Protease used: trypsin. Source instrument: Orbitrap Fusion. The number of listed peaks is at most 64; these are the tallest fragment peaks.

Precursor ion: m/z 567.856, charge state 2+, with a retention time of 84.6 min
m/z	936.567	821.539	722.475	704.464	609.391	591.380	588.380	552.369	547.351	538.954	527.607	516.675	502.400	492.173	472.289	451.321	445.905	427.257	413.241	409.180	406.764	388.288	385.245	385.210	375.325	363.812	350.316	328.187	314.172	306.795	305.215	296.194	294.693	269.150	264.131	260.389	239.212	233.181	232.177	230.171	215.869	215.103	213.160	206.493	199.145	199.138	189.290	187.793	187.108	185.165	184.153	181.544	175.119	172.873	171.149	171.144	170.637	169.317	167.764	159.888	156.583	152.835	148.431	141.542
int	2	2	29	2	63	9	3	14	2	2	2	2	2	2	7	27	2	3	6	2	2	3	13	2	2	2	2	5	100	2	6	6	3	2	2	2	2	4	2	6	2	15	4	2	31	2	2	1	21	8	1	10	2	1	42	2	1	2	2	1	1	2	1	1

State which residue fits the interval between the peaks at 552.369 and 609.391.
The gap equals 57.022 and corresponds to glycine (G), which has a residue mass of 57.021.

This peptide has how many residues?
It contains 8 residues.

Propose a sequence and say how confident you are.
  VVDVIGTK[+304.2071] (confident)

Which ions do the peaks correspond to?
314.172 is b3, 609.391 is y3, 171.149 is a2, 199.145 is b2, 722.475 is y4, 451.321 is y1, 187.108 is internal VD-CO, 215.103 is internal VD, 552.369 is y2, 385.245 is a4, 591.380 is y3-H2O, 185.165 is internal VI-CO, 413.241 is b4, 305.215 is intact tag, 328.187 is internal DVI, 213.160 is internal VI, 427.257 is internal VDVI, 704.464 is y4-H2O, 821.539 is y5, 936.567 is y6, 385.210 is internal DVIG

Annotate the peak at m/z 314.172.
Identity of m/z 314.172: b3 - the first 3 residues (VVD), charge 1+.

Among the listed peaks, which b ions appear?
b2, b3 and b4.